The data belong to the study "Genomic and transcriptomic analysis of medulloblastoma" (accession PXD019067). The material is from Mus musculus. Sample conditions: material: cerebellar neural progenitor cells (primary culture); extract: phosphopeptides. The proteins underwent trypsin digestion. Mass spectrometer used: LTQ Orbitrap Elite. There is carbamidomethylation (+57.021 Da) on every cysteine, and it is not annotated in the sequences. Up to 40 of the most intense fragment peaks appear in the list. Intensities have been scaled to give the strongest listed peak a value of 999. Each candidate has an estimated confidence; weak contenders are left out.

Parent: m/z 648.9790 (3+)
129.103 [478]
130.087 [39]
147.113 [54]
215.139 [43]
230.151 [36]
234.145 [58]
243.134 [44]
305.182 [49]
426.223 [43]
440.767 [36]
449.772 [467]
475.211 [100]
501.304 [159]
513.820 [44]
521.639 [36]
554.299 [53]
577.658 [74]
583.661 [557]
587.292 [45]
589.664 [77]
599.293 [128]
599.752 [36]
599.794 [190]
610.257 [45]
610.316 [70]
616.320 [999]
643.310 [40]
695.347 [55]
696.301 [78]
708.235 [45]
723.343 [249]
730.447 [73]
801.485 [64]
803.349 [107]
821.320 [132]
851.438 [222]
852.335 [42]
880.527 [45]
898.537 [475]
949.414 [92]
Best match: ADS(+79.97)RES(+79.97)LKPATKPVASK
Posterior probability: 0.99
Calculated monoisotopic mass: 1943.9119 Da | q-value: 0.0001
Assigned peaks:
616.32 prec-98^3
129.10 y1-18
898.54 y9
449.77 y9^2
501.30 y5
821.32 b7-98
475.21 b8-98^2
949.41 b8-98
730.45 y7
801.49 y8
234.15 y2
147.11 y1
305.18 y3
880.53 y9-18
708.24 b6-98
513.82 y10^2
130.09 y1-17
440.77 y9-18^2
230.15 int(TK)